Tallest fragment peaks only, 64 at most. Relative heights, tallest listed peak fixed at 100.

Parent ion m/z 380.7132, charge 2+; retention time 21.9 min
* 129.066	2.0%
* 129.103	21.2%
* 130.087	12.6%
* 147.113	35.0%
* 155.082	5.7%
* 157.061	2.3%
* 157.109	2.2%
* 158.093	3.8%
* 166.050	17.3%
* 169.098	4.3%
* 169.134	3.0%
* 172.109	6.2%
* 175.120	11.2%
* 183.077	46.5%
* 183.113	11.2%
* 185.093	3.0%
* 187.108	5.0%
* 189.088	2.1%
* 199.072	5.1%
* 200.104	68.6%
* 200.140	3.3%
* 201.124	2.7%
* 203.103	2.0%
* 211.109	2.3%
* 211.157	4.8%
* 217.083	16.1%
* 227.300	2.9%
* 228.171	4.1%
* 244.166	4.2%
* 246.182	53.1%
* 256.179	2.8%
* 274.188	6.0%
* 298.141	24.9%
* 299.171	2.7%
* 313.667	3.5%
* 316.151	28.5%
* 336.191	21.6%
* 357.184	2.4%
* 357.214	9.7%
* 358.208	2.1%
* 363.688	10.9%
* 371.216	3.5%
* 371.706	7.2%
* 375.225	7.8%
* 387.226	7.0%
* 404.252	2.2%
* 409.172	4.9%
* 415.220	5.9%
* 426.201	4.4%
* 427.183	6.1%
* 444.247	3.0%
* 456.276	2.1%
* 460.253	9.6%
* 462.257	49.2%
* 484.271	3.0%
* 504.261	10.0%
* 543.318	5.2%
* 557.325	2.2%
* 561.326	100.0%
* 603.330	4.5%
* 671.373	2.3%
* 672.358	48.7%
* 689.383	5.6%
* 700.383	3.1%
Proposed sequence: AQVSEVK
Probability correct: 0.99
Next best: none
Mods: none; Calculated mass: 759.4127 Da; Intensity explained: 78%; Backbone bonds with an ion: 6 of 6; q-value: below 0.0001
What each peak is: y1-H2O 129.103 | y1-NH3 130.087 | y1 147.113 | int VS-H2O 169.098 | a2 172.109 | b2-NH3 183.077 | int VS 187.108 | int SE-CO 189.088 | int SE-H2O 199.072 | b2 200.104 | int SE 217.083 | y2-H2O 228.171 | y2 246.182 | int VSE-H2O 298.141 | b3 299.171 | int VSE 316.151 | y6-H2O^2+ 336.191 | y3-H2O 357.214 | p-H2O^2+ 371.706 | y3 375.225 | int VSEV 415.220 | y4-H2O 444.247 | y4 462.257 | y5-H2O 543.318 | y5 561.326 | y6-H2O 671.373 | y6-NH3 672.358 | y6 689.383

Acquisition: In terms of species, the sample is from Arabidopsis thaliana. The sample: strain: Col-0; material: seedlings, 7-day-old; extract: streptavidin pull-down of biotinylated proteins, on-bead trypsin digest. Peptides were produced with trypsin as the protease. Peptides were fragmented with HCD and the spectra were recorded on Orbitrap Exploris 480.